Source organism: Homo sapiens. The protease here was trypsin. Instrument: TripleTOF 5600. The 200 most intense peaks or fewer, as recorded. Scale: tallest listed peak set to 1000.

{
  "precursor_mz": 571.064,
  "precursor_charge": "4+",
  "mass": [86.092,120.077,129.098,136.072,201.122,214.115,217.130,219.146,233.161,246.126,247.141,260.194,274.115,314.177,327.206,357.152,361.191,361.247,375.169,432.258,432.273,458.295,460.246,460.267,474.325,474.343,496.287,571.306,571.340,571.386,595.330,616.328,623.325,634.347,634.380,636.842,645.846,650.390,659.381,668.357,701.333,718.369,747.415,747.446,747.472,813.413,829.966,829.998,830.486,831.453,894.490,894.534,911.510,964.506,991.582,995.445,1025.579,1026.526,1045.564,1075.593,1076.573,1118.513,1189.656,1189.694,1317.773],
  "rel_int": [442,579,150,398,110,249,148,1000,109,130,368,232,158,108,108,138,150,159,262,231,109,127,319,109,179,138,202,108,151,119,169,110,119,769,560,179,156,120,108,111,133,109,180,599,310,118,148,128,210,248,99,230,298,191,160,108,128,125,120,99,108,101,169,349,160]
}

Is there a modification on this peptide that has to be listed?
Yes, this peptide has carbamidomethylation on C17.

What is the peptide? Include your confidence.
  FVGGVYGGNIKPTPFLC[Carbamidomethyl]LTLK 0.99

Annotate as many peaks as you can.
219.146 [a2] | 247.141 [b2] | 260.194 [y2] | 327.206 [KPT internal] | 361.191 [b4] | 361.247 [y3] | 375.169 [C[Carbamidomethyl]LT internal] | 460.246 [b5] | 474.325 [y4] | 496.287 [y8^2+] | 595.330 [b12^2+] | 623.325 [b6] | 634.347 [y5] | 636.842 [b13-H2O^2+] | 645.846 [b13^2+] | 650.390 [y11-H2O^2+] | 659.381 [y11^2+] | 747.446 [y6] | 829.966 [y15^2+] | 911.510 [y16^2+] | 964.506 [b10] | 991.582 [y8] | 1075.593 [y9-NH3] | 1189.656 [b12] | 1317.773 [y11]

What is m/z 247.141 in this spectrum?
Identity of m/z 247.141: b2 - the first 2 residues (FV), charge 1+.

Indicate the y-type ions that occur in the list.
y2, y3, y4, y5, y6, y8, y11, y15 and y16.

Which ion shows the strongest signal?
The annotation at m/z 219.146 is a2, which stands for the first 2 residues (FV), charge 1+, minus CO.

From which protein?
Pre-mRNA-splicing factor 38A (PRPF38A, Q8NAV1), residues 56 to 76.